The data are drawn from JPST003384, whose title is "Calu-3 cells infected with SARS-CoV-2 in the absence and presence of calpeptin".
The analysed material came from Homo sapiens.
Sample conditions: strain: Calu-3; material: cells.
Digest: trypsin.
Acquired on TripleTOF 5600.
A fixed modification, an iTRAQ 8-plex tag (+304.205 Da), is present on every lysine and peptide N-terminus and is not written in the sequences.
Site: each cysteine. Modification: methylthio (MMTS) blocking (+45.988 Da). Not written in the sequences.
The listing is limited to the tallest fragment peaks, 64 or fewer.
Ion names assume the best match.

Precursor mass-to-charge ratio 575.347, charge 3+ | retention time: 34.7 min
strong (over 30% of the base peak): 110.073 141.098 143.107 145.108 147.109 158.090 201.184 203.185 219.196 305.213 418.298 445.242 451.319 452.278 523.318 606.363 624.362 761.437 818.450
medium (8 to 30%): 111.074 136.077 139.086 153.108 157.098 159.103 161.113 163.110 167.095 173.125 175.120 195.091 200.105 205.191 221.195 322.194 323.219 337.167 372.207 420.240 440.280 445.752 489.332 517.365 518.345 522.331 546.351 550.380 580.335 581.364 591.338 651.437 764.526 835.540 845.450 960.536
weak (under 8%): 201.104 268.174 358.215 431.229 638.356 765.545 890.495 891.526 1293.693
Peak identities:
- 451.319: y1+
- 550.380: y2+
- 651.437: y3+
- 764.526: y4+
- 835.540: y5+
- 452.278: b1+
- 523.318: b2+
- 624.362: b3+
- 761.437: b4+
- 818.450: b5+
- 445.242: b6++
- 960.536: b7+
- 606.363: b3-H2O+
- 372.207: b4-H2O++
- 200.105: int(GAA)
- 110.073: imm(H)
- 305.213: cleaved tag
Leading candidate: FATHGAALTVK, probability 0.99
Modifications: only the fixed ones
Molecular formula: C65[13C]14H130N20[15N]2O20
Cleavages seen: 10 of 10
From protein: Paraspeckle component 1 (PSPC1, Q8WXF1)
Protein positions: 151-161
Organism: Homo sapiens
Observed mass: 1723.019 Da
Stretches of unproven order: none